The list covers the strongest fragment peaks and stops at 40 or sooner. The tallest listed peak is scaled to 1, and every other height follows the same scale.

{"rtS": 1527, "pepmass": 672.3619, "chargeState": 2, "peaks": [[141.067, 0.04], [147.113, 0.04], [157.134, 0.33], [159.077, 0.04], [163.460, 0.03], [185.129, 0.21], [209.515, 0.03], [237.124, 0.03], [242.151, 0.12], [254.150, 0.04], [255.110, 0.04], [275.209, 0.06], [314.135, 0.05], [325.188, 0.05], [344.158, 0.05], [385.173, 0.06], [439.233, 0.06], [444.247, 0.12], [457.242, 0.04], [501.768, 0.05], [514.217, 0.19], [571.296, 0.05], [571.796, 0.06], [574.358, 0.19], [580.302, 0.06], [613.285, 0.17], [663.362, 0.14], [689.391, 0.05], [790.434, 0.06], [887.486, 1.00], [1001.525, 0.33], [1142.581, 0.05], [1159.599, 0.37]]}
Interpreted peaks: {"147.113": "y1 +K", "275.209": "y2 +K", "574.358": "y5 +AEV", "689.391": "y6 +N[+0.9840]", "790.434": "y7 +T", "887.486": "y8 +P", "444.247": "y8(2+)", "1001.525": "y9 +N", "1159.599": "y11 +GT", "580.302": "y11(2+)", "185.129": "b2 +AL", "242.151": "b3 +G", "457.242": "b5 +TN", "1142.581": "y11-NH3", "571.296": "y11-H2O(2+)", "571.796": "y11-NH3(2+)", "325.188": "b4-H2O", "439.233": "b5-H2O", "157.134": "a2", "663.362": "prec-H2O(2+)", "141.067": "int. GT-H2O", "159.077": "int. GT", "314.135": "int. PTN[+0.9840]", "385.173": "int. PTN[+0.9840]A", "514.217": "int. PTN[+0.9840]AE", "613.285": "int. PTN[+0.9840]AEV"}
ID: ALGTNPTN[+0.9840]AEVKK (0.99)
Mass error: +0.0 ppm; Bond coverage: 9 of 12; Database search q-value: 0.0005; Protein match: Myosin light chain 1/3, skeletal muscle isoform (Myl1, P05977); Location: 75-87; Measured neutral mass: 1342.709 Da; Order not shown by the fragments: A1-L2, A9-V11

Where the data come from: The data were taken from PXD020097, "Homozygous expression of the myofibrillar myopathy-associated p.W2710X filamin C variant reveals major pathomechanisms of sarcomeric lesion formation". The sample is from Mus musculus. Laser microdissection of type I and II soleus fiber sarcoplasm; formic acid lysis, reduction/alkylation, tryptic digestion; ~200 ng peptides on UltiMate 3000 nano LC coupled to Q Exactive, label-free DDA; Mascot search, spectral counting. Sample details: material: soleus muscle fiber sarcoplasm, laser-microdissected; extract: tryptic digest. Proteins were proteolysed with trypsin. Source instrument: Q Exactive.